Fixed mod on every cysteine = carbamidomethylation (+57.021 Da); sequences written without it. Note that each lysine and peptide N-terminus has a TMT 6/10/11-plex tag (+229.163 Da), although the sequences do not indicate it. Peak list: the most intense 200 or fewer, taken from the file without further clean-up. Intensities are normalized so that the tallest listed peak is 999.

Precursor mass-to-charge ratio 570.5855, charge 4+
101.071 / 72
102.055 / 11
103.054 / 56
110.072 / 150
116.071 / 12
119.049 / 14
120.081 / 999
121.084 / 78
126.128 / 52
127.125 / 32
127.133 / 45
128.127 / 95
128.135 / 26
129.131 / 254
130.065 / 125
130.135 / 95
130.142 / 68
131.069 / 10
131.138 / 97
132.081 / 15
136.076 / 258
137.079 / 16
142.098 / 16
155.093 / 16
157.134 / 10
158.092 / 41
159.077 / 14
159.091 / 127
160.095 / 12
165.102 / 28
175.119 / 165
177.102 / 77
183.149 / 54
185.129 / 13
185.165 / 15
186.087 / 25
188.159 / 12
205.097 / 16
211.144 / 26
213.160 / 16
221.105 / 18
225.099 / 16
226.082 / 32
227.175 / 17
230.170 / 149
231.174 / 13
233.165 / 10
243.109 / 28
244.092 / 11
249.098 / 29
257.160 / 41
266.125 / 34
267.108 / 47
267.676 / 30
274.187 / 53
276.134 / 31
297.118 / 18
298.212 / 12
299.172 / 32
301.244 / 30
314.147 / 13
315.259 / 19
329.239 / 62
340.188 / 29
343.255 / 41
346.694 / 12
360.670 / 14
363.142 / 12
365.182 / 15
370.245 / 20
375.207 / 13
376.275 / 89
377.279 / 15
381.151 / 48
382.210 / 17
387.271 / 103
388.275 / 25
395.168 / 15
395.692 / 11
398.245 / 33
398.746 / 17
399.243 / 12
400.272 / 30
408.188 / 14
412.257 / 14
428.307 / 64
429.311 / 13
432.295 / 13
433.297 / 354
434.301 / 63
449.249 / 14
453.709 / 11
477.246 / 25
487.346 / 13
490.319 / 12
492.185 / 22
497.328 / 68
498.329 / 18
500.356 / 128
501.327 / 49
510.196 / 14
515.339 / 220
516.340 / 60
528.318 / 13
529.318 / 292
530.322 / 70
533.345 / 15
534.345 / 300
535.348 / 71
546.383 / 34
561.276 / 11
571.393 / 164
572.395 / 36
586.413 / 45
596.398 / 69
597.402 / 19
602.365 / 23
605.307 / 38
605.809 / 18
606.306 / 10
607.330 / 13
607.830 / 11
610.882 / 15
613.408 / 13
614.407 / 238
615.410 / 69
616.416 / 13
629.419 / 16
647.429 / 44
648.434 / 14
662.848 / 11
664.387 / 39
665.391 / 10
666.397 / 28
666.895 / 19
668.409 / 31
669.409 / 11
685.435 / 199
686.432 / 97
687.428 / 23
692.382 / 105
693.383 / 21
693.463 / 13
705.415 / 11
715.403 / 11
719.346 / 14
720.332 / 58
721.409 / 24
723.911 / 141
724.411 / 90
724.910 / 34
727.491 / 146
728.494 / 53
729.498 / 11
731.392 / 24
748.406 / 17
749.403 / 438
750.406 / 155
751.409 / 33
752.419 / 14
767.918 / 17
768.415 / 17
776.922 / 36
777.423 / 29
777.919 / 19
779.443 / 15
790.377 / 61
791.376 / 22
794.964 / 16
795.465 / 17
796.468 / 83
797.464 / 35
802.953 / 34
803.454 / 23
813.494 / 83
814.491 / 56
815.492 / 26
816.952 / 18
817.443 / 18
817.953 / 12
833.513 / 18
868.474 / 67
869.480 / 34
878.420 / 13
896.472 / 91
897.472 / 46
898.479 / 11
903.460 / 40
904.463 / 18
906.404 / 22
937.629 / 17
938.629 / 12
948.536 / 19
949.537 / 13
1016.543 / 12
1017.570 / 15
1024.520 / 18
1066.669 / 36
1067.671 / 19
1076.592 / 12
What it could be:
1. VVSVLPIEHQDWLTGK [0.99]
Backbone bonds with an ion: 14 of 15
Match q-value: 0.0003
Precursor neutral mass: 2278.313 Da
What each peak is:
433.297: y2
534.345: y3
129.131: tag reporter
614.407: b4
515.339: b3
110.072: H immonium
230.170: cleaved tag
727.491: b5
723.911: b11^2
159.091: W immonium
131.138: tag reporter
130.135: tag reporter
128.127: tag reporter
724.411: b11^2+i
376.275: y1
101.071: Q immonium
535.348: y3+i
596.398: b4-H2O
615.410: b4+i
497.328: b3-H2O
130.142: tag reporter
428.307: b2
434.301: y2+i
329.239: b1
516.340: b3+i
720.332: int. PIEHQD
728.494: b5+i
126.128: tag reporter
381.151: int. HQD
127.133: tag reporter
586.413: a4
647.429: y4
605.307: int. PIEHQ
1066.669: b8
776.922: y11^2
724.910: b11^2+2i
127.125: tag reporter
301.244: a1
267.676: y3^2
340.188: int. PIE
777.423: y11^2+i
666.397: b10^2
128.135: tag reporter
477.246: int. PIEH
602.365: b9^2
1067.671: b8+i
597.402: b4-H2O+i
777.919: y11^2+2i
666.895: b10^2+i
948.536: y6
498.329: b3-H2O+i
816.952: b12^2
833.513: y5
937.629: b7
767.918: y11-H2O^2
768.415: y11-H2O^2+i
629.419: y4-H2O
377.279: y1+i
395.168: int. EHQ
510.196: int. EHQD
648.434: y4+i
487.346: a3
949.537: y6+i
429.311: b2+i
616.416: b4+2i
607.330: y8^2
231.174: cleaved tag+i
938.629: b7+i
160.095: W immonium+i
1076.592: y7
715.403: b11-NH3^2
102.055: E immonium
607.830: y8^2+i
729.498: b5+2i
662.848: y9-H2O^2
606.306: int. PIEHQ+i
Apparently also in the isolation window: LGEYGFQNALLVR (3+, m/z 570.32): y1 175.119, y2 274.187, y3 387.271, y4 500.356, b3 529.318, y5 571.393, y6 685.435, b4 692.382, b5 749.403, y7 813.494, b6 896.472

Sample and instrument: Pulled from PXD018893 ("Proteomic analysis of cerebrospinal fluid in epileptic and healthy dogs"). Organism of origin: Canis lupus familiaris. Sample conditions: material: cerebrospinal fluid. Protease: trypsin. Measured on Q Exactive Plus.